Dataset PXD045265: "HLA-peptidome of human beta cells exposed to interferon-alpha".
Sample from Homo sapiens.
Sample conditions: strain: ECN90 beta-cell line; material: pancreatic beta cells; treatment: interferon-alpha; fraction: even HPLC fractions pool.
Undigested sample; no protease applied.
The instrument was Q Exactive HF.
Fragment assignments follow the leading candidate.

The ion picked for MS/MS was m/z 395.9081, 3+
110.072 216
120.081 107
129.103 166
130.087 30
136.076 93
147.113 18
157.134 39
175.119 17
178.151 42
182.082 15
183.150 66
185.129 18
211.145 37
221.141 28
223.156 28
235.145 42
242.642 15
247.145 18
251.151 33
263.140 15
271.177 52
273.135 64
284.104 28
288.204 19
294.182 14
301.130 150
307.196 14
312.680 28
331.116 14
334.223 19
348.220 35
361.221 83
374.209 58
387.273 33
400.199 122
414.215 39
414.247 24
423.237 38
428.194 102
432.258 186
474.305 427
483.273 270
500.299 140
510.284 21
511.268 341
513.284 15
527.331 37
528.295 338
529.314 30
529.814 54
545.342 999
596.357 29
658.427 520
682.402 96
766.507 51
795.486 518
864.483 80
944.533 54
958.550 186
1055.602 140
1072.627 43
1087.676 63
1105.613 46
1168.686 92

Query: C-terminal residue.
Leucine or isoleucine, symbol L/I.

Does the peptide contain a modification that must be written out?
Negative.

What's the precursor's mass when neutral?
1184.702 Da, i.e. (m/z − 1.00728) × 3.

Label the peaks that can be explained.
288.204 (y2 +RL), 387.273 (y3 +V), 474.305 (y4 +S), 545.342 (y5 +A), 658.427 (y6 +L), 795.486 (y7 +H), 958.550 (y8 +Y), 529.314 (y9++ +V), 528.295 (b4), 271.177 (y2-NH3), 527.331 (y5-H2O), 211.145 (b2-NH3), 374.209 (b3-NH3), 510.284 (b4-H2O), 511.268 (b4-NH3), 312.680 (b5-NH3++), 500.299 (a4), 157.134 (int(LA-CO)), 185.129 (int(LA)), 223.156 (int(HL-CO)), 235.145 (int(VY-CO)), 251.151 (int(HL)), 263.140 (int(VY)), 273.135 (int(YH-CO)), 301.130 (int(YH)), 400.199 (int(VYH)), 414.215 (int(YHL)), 414.247 (int(ASVR)), 513.284 (int(VYHL)), 110.072 (immonium H), 136.076 (immonium Y)

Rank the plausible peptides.
KVYHLASVRL
Probability: 0.99

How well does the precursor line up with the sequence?
The deviation from the calculated m/z of 395.9083 is -0.4 ppm.